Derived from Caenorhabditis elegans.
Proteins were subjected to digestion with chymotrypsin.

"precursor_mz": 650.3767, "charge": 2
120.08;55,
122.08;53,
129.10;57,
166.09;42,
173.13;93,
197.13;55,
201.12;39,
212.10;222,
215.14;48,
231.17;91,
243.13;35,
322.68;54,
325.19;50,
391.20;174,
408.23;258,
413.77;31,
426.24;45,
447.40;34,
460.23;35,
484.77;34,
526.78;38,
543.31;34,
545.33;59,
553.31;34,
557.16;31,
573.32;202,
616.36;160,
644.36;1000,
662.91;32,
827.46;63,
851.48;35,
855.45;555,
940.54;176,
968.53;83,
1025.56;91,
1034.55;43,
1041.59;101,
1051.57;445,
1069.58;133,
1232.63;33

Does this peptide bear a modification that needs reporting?
No, there is none to report.

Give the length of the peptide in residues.
It contains 12 residues.

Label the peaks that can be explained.
ion	m/z
y2+ +VL	231.17
b4+	460.23
b5+ +L	573.32
b6+ +A	644.36
b6++	322.68
b8+ +PN	855.45
b9+ +L	968.53
b9++	484.77
b10+ +T	1069.58
b10-H2O+	1051.57
b10-NH3++	526.78
a5+	545.33
a6+	616.36
a8+	827.46
a9+	940.54
a10+	1041.59
internal TV-CO	173.13
internal LT-H2O	197.13
internal TV	201.12
internal PN	212.10
internal LT	215.14
internal PNL	325.19
internal PNLT	426.24

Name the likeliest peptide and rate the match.
RMTALAPNLTVL (99%)

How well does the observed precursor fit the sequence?
Calculation gives m/z 650.3763, hence an error of +0.6 ppm.

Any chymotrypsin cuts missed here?
Missed after L5 and L9; count 2.